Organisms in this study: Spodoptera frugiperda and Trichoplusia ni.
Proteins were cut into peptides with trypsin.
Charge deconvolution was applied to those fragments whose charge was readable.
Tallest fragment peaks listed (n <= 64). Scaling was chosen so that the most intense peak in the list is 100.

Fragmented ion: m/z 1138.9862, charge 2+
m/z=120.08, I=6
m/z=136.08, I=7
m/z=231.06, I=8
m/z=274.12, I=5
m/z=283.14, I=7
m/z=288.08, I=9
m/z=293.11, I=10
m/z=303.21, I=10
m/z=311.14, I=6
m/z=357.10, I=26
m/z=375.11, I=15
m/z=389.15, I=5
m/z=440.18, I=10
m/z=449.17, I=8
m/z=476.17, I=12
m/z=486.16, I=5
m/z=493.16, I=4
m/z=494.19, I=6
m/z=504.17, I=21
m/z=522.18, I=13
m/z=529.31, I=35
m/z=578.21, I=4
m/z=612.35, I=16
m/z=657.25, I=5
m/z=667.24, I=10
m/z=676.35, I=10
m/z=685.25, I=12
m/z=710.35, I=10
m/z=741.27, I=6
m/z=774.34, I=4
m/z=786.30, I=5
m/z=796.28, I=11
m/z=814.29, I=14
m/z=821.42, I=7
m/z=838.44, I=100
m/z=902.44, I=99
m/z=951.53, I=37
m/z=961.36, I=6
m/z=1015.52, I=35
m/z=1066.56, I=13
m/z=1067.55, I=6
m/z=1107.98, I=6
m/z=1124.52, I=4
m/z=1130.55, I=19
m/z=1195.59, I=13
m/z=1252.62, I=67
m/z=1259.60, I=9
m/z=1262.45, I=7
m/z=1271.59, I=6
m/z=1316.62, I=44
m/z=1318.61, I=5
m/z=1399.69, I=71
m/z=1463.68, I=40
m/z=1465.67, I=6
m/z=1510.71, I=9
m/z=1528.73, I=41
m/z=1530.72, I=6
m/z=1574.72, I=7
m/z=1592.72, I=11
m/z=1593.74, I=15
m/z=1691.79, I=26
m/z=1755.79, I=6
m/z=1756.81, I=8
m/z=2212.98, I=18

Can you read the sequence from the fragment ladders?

Converting the precursor at m/z 1138.9862 (2+) to neutral mass gives 2275.958 Da.

y-ion ladder, read starting at the C-terminus, from H2O plus a proton (19.018):
y2 303.21: +284.19 = possibly K + R (order not shown)
y4 529.31: +226.10 = possibly E + P (order not shown)
y5 676.35: +147.04 = M(+15.99)
y7 902.44: +226.09 = possibly E + P (order not shown)
y8 1015.52: +113.08 = L/I
y9 1130.55: +115.03 = D
y10 1259.60: +129.05 = E
y11 1316.62: +57.02 = G
y12 1463.68: +147.06 = F
y13 1592.72: +129.04 = E
y14 1755.79: +163.07 = Y
Step from the final y ion to the whole peptide (MH+): 521.18 = an unassigned stretch

The b ladder begins at 1.007 (a proton) and is read from the N-terminus:
b2 231.06: +230.05 = a gap consistent with D + D
b3 288.08: +57.02 = G
b4 375.11: +87.03 = S
b5 522.18: +147.07 = F
b6 685.25: +163.07 = Y
b7 814.29: +129.04 = E
b8 961.36: +147.07 = F
b(n) 1262.45: +301.09 = possibly D + W (order not shown)

Result: {230.05}GSFYEFGEDL{226.09}M(ox){226.10}{284.19}, incomplete where a mass is shown. Read L as L or I.

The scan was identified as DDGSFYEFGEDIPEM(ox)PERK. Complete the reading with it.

230.05 = DD (calculated 230.054)
226.09 = PE (calculated 226.095)
226.10 = PE (calculated 226.095)
284.19 = RK (calculated 284.196)
Peptide mass: 2275.958 Da (calculated).

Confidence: 99%
Annotation: 120.08 -> Imm-F | 136.08 -> Imm-Y | 231.06 -> b2 | 283.14 -> int(FY-CO) | 288.08 -> b3 | 293.11 -> int(YE) | 303.21 -> y2 | 311.14 -> int(FY) | 357.10 -> b4-H2O | 375.11 -> b4 | 440.18 -> int(FYE) | 449.17 -> int(FGED) | 494.19 -> a5 | 504.17 -> b5-H2O | 522.18 -> b5 | 529.31 -> y4 | 612.35 -> y5-CH4SO | 657.25 -> a6 | 667.24 -> b6-H2O | 676.35 -> y5 | 685.25 -> b6 | 786.30 -> a7 | 796.28 -> b7-H2O | 814.29 -> b7 | 838.44 -> y7-CH4SO | 902.44 -> y7 | 951.53 -> y8-CH4SO | 961.36 -> b8 | 1015.52 -> y8 | 1066.56 -> y9-CH4SO | 1130.55 -> y9 | 1195.59 -> y10-CH4SO | 1252.62 -> y11-CH4SO | 1259.60 -> y10 | 1262.45 -> b11 | 1316.62 -> y11 | 1399.69 -> y12-CH4SO | 1463.68 -> y12 | 1528.73 -> y13-CH4SO | 1574.72 -> y13-H2O | 1592.72 -> y13 | 1691.79 -> y14-CH4SO | 1755.79 -> y14